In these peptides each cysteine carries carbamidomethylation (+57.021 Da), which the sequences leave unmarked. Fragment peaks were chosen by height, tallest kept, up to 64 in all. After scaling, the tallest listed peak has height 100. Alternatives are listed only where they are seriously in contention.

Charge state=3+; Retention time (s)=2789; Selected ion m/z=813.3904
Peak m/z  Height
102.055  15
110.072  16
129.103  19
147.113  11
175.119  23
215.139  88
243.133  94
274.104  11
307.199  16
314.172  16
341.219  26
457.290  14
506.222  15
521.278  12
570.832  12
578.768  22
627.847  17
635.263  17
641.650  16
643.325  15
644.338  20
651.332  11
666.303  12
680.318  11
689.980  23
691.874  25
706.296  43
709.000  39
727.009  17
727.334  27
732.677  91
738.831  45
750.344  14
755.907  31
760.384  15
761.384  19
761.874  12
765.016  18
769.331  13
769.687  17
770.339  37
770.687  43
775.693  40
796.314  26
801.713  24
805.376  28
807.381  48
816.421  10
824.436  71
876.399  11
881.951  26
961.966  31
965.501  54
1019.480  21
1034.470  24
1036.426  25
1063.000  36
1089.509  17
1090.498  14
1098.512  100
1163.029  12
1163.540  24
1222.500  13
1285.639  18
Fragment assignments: 147.113: y1 +K, 457.290: y4 +PGR, 307.199: y5++ +R, 570.832: y10++, 627.847: y11++ +N, 691.874: y12++ +Q, 755.907: y13++ +Q, 824.436: y14++ +H, 881.951: y15++ +D, 961.966: y16++ +C, 1019.480: y17++ +D, 1063.000: y18++ +S, 709.000: y18+++, 1098.512: y19++ +A, 732.677: y19+++, 1163.029: y20++ +E, 775.693: y20+++, 243.133: b2 +LE, 314.172: b3 +A, 129.103: y1-H2O, 1089.509: y19-H2O++, 215.139: a2, 807.381: precursor-H2O+++, 274.104: int(ASD), 102.055: Imm-E, 110.072: Imm-H, 1163.540: y20++ isotope
Peptide call: LEASDCDHQQNSPTLERPGRK
Estimated probability: 0.99
Molecular formula: C98H160N34O37S | Calculated mass: 2437.1404 Da | Bond coverage: 14 of 20 | Precursor neutral mass: 2437.149 Da | Order taken from the database: S12-E16, P18-R20

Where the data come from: The biological source of the sample is Homo sapiens. The sample: material: cell line; strain: SNU119. Cleaved with trypsin. MS/MS fragmentation: HCD.